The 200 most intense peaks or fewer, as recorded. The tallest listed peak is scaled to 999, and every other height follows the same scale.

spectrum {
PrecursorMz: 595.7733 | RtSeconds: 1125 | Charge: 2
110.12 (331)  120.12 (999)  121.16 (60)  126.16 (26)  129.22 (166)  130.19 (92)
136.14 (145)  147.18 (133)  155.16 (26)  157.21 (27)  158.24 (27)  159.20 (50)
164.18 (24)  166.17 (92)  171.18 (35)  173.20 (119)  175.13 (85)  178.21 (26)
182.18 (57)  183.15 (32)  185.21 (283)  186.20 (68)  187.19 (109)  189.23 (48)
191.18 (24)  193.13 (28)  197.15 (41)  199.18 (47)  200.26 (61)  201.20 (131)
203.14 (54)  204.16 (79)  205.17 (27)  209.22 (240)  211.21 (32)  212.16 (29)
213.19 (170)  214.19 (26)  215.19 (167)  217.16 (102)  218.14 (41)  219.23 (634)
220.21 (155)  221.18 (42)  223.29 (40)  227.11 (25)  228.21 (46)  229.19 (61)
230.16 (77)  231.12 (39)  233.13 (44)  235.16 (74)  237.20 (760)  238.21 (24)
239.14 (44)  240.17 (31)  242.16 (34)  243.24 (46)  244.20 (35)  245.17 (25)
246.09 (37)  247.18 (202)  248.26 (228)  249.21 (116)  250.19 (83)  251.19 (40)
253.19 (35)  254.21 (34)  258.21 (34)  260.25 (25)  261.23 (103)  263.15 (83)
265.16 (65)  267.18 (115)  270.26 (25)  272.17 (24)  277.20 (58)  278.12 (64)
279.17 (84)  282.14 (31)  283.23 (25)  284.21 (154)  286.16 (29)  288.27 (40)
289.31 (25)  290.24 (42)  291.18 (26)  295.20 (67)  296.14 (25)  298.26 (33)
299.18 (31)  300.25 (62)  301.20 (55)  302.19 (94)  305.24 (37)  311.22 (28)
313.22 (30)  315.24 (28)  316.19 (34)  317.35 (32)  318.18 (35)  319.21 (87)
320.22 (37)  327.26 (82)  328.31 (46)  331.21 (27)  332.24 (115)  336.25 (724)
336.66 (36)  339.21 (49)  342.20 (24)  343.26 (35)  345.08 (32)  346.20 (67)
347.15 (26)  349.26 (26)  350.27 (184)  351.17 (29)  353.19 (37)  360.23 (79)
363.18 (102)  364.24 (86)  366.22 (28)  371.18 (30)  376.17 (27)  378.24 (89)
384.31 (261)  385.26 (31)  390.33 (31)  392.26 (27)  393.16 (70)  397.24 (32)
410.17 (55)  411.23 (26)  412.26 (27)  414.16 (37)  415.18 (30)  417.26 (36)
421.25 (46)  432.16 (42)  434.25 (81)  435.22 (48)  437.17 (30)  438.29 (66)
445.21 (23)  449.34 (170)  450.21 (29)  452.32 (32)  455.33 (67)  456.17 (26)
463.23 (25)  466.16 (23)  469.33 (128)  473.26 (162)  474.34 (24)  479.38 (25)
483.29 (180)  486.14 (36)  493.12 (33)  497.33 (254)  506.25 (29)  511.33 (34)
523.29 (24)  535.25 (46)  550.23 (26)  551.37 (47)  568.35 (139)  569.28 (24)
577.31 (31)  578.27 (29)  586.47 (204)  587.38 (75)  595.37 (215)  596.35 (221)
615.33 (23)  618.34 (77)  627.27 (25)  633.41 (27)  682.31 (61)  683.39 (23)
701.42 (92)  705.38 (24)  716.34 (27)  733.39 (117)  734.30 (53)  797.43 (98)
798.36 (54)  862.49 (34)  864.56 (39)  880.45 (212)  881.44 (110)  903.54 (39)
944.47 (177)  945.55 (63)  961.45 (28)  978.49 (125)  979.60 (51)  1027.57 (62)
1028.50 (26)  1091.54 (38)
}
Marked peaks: 147.18 y_1 +K, 248.26 y_2 +T, 363.18 y_3 +D, 434.25 y_4 +A, 682.31 y_6 +M(+15.99)T, 797.43 y_7 +D, 944.47 y_8 +F, 1091.54 y_9 +F, 247.18 b_2 +VF, 129.22 y_1-H2O, 229.19 b_2-H2O, 219.23 a_2, 366.22 a_3, 120.12 immonium F, 683.39 y_6 iso1, 798.36 y_7 iso1, 945.55 y_8 iso1
Possible sequences: {"VFFDM(+15.99)TADTK": 0.99}
Mods: oxidation on M5; Theoretical neutral mass: 1189.5325 Da; Mass error: -0.4 ppm; Intensity explained: 19%; Protein match: Peptidyl-prolyl cis-trans isomerase (409890, A0A7M7R6M6); Location: 51-60; Protein's organism: Apis mellifera

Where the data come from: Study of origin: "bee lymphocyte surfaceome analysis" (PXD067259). Species of origin: Apis mellifera. Experimental condition: material: hemocytes; extract: cell-surface tryptic shaving peptides. Enzyme: trypsin. Fragment spectra were generated by HCD and measured on Orbitrap Exploris 240. Expect fragment mass errors of up to 0.5 m/z.